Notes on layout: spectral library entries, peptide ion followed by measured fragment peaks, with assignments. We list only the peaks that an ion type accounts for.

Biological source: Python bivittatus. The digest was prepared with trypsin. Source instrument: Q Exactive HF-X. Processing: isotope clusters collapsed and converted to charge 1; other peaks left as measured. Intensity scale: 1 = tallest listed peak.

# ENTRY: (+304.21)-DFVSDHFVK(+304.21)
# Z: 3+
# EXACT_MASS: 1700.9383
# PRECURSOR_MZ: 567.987
   Ion m/z     I(rel) Annotation
   110.072       1.00     imm. H
   120.081       0.18     imm. F
   257.140       0.04 internal HF-CO
   285.135       0.06 internal HF
   305.215       0.08  whole tag
   340.125       0.03 internal SDH
   420.242       0.17         b1
   451.320       0.40         y1
   539.315       0.03         a2
   550.389       0.41         y2
   638.384       0.03         a3
   666.379       0.14         b3
   697.457       0.25         y3
   735.400       0.05     b4-H2O
   753.412       0.08         b4
   834.517       0.04         y4
   868.438       0.31         b5
  1005.496       0.23         b6
  1124.570       0.04         a7
  1152.566       0.05         b7
//
P(correct): 0.99

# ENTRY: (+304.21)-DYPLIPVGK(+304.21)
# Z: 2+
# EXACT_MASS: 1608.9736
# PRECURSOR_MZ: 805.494
   Ion m/z     I(rel) Annotation
   136.076       0.05     imm. Y
   183.149       0.03 internal PL-CO
   211.144       0.05 internal PL
   305.215       0.14  whole tag
   420.242       0.41         b1
   451.320       0.21         y1
   508.342       0.23         y2
   555.310       0.09         a2
   583.305       0.33         b2
   680.358       0.07         b3
   686.453       0.03     y4-H2O
   704.463       1.00         y4
   765.447       0.09         a4
   793.442       0.43         b4
   817.547       0.10         y5
   878.531       0.13         a5
   906.527       0.46         b5
  1027.684       0.13         y7
  1102.648       0.03         b7
  1190.748       0.06         y8
  1609.982       0.37     parent
//
P(correct): 0.99

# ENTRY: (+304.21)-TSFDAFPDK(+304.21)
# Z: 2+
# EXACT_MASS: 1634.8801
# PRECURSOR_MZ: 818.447
   Ion m/z     I(rel) Annotation
   120.081       0.03     imm. F
   305.214       0.14  whole tag
   378.267       0.05         a1
   406.262       0.18         b1
   451.320       0.47         y1
   475.283       0.03     b2-H2O
   493.294       0.09         b2
   566.347       0.04         y2
   612.367       0.06         a3
   640.363       0.08         b3
   663.400       1.00         y3
   755.389       0.62         b4
   798.432       0.05         a5
   810.468       0.19         y4
   826.427       0.49         b5
   881.505       0.22         y5
   945.500       0.22         a6
   955.483       0.03     b6-H2O
   973.495       0.53         b6
   996.533       0.08         y6
  1143.600       0.03         y7
  1185.574       0.15         b8
  1230.634       0.06         y8
  1635.886       0.62     parent
//
P(correct): 0.99